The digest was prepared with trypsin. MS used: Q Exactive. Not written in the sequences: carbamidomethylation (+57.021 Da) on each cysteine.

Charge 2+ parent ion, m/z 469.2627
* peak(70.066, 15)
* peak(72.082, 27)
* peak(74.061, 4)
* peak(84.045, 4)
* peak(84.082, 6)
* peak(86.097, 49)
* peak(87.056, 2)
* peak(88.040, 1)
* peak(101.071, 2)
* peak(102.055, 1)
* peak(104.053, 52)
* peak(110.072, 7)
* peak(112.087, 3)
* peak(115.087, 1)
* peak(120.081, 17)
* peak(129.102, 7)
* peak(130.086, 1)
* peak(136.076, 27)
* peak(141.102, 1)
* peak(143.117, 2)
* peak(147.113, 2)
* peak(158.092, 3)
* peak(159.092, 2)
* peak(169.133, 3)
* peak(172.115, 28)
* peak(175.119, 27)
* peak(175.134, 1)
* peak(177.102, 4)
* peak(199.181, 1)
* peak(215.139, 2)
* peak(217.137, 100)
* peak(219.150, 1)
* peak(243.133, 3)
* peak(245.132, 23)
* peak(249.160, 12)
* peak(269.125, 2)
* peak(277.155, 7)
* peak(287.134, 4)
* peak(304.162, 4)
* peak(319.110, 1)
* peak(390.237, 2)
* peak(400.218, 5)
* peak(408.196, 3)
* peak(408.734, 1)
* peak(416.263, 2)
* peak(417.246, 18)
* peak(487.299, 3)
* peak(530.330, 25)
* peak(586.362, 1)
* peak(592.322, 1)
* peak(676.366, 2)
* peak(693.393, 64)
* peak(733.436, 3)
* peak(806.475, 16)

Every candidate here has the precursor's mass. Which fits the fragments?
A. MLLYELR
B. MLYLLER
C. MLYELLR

The answer is B. Per candidate, the matched b and y ions number 5 for A, 8 for B and 6 for C.

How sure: secure, 99%
Fragment matches:
84.05: imm E-H2O
86.10: imm L/I
102.06: imm E
104.05: imm M
112.09: imm R-NH3
136.08: imm Y
158.09: y1-NH3
175.12: y1
215.14: internal LE-CO
217.14: a2
243.13: internal LE
245.13: b2
249.16: internal LY-CO
277.16: internal LY
287.13: y2-NH3
304.16: y2
390.24: internal LYL
400.22: y3-NH3
408.20: b3
417.25: y3
530.33: y4
676.37: y5-NH3
693.39: y5
806.48: y6